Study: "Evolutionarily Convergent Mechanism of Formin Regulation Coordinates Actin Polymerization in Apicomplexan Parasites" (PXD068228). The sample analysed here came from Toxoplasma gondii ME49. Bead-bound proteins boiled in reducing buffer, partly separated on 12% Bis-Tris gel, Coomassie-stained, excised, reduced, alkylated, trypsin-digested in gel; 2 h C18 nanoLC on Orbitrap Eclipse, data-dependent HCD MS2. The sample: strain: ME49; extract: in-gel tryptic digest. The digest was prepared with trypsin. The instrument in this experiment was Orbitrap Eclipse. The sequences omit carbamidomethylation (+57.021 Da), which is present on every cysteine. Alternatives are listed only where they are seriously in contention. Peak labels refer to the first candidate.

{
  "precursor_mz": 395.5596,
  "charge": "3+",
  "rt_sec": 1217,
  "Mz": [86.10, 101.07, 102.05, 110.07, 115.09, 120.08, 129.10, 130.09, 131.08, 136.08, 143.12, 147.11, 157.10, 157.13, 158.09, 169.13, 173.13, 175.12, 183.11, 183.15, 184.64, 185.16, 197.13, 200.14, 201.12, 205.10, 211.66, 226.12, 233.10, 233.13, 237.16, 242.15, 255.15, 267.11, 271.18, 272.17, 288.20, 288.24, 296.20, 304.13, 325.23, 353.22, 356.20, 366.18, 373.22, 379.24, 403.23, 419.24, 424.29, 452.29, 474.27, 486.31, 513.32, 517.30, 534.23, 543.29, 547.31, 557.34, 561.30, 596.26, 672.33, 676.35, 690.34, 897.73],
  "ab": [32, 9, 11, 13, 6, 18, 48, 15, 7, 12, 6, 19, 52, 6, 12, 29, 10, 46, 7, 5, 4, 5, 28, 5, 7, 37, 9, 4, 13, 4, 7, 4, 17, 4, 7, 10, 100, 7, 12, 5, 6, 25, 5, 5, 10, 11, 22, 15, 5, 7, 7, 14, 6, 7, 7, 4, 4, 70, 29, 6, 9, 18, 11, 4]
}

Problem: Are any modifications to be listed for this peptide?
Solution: Nope.

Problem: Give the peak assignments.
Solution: 86.10 imm(L/I), 102.05 imm(E), 158.09 y(1)-NH3, 175.12 y(1), 183.11 b(2)-NH3, 200.14 b(2), 271.18 y(2)-NH3, 288.20 y(2), 296.20 PVV internal, 379.24 b(4)-NH3, 403.23 y(3), 424.29 KPVV internal, 474.27 y(4), 543.29 y(5)-H2O, 561.30 y(5), 672.33 y(6)-H2O, 690.34 y(6)

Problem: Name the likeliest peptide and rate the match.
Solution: AKPVVESADLR
Estimated confidence: firm
Close rivals: none